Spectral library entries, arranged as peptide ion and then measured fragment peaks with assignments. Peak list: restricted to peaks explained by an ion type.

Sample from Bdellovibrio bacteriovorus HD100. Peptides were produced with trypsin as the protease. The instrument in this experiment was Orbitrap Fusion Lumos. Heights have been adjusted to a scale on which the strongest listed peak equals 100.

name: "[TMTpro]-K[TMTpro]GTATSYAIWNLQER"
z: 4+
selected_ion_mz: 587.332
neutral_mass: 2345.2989
Mz: [136.075, 159.091, 432.219, 448.296, 483.815, 534.338, 545.303, 568.849, 577.854, 650.381, 659.388, 694.904, 751.447, 828.396, 845.425, 958.510, 1029.542]
i: [39, 40, 16, 16, 22, 31, 23, 53, 88, 20, 55, 100, 13, 10, 72, 16, 7]
annotation: ["imm. Y", "imm. W", "y3", "b3++", "b4++", "b5++", "y4", "b6-H2O++", "b6++", "b7-H2O++", "b7++", "b8++", "b9++", "y6-NH3", "y6", "y7", "y8"]
Match confidence: very high

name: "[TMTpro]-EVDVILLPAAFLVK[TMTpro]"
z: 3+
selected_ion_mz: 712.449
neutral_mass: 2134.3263
Mz: [141.102, 169.097, 240.134, 387.201, 451.320, 500.286, 550.388, 648.351, 663.470, 747.419, 810.543, 860.502, 881.572, 973.587, 1049.661, 1086.672]
i: [7, 14, 25, 10, 75, 12, 66, 27, 28, 100, 23, 97, 11, 60, 24, 31]
annotation: ["int(PA-CO)", "int(PA)", "int(PAA)", "int(PAAF)", "y1", "int(PAAFL)", "y2", "b3", "y3", "b4", "y4", "b5", "y5", "b6", "y7", "b7"]
Match confidence: very high

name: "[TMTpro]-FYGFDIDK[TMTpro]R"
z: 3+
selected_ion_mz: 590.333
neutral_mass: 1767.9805
Mz: [304.214, 418.269, 452.283, 607.421, 615.347, 659.359, 672.369, 705.423, 934.461, 1154.649, 1162.573, 1317.711]
i: [100, 27, 18, 19, 9, 7, 16, 9, 31, 9, 24, 9]
annotation: ["y2++", "y4++", "b1", "y2", "b2", "y8++", "b3", "y3-NH3", "b5", "y7", "b7", "y8"]
Match confidence: very high

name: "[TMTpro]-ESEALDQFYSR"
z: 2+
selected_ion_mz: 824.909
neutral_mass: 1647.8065
Mz: [305.213, 406.256, 425.212, 434.253, 650.327, 682.326, 683.307, 700.339, 721.363, 815.356, 815.900, 834.445, 949.479, 999.479, 1077.522, 1215.548]
i: [8, 5, 6, 20, 13, 8, 11, 100, 20, 6, 12, 13, 34, 13, 13, 17]
annotation: ["whole tag", "a1", "y3", "b1", "b3", "y5-H2O", "y5-NH3", "y5", "b4", "y6", "precursor-H2O++", "b5", "b6", "y8", "b7", "y10"]
Match confidence: very high